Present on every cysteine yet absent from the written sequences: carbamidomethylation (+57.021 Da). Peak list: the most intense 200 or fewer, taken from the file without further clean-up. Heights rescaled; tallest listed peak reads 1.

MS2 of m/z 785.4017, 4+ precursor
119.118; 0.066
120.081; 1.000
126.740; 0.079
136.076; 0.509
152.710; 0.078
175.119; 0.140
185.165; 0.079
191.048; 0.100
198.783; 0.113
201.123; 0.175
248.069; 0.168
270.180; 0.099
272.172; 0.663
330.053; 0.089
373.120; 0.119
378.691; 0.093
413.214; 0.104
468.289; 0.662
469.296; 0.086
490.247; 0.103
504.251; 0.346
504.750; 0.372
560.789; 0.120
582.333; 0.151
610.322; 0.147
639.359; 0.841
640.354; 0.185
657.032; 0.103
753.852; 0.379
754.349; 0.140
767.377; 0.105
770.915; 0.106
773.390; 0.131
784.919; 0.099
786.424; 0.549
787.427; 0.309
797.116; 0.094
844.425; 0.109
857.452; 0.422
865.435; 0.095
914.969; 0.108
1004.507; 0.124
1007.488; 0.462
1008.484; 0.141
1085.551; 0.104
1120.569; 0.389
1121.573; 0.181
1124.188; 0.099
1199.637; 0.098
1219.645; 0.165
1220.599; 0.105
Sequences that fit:
1. ARFPAETYALVGQQVTLECFAFGNPVPR (good)
Elemental formula: C143H216N38O40S
Precursor mass error: +0.6 ppm
Share of listed intensity explained: 67%
Source protein: Contactin-2 (CNTN2, A0A5K1UJU3)
Position in protein: 243-270
Taxon: Macaca mulatta
Measured neutral mass: 3137.578 Da
Order not shown by the fragments: A1-T7, Y8-A9, G12-C19, A21-F22, P25-V26
Peaks accounted for: immonium F 120.081, immonium Y 136.076, y1 175.119, internal VT 201.123, internal LVG 270.180, y2 272.172, b7-NH3(2+) 378.691, internal VGQQ 413.214, y4 468.289, y4 iso1 469.296, b9(2+) 504.251, b9(2+) iso1 504.750, b10(2+) 560.789, y5 582.333, b11(2+) 610.322, y6 639.359, b7 773.390, y8 857.452, b17-NH3(2+) 914.969, y9 1004.507, b9 1007.488, b9 iso1 1008.484, b10 1120.569, b10 iso1 1121.573, b11 1219.645

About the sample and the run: In terms of species, the sample is from Macaca mulatta. CSF (50 µL) digested with LysC and trypsin by FASP, desalted on C18 STAGE tips. 1 µg peptides on EASY-nLC 1000, 50 cm C18 column, 270 min gradient, Q Exactive, top 10 fragmentation, label-free quantification. Recorded for this sample: material: cerebrospinal fluid. Proteins were cut into peptides with trypsin. The peptide ions were fragmented by HCD; the mass spectrometer was Q Exactive.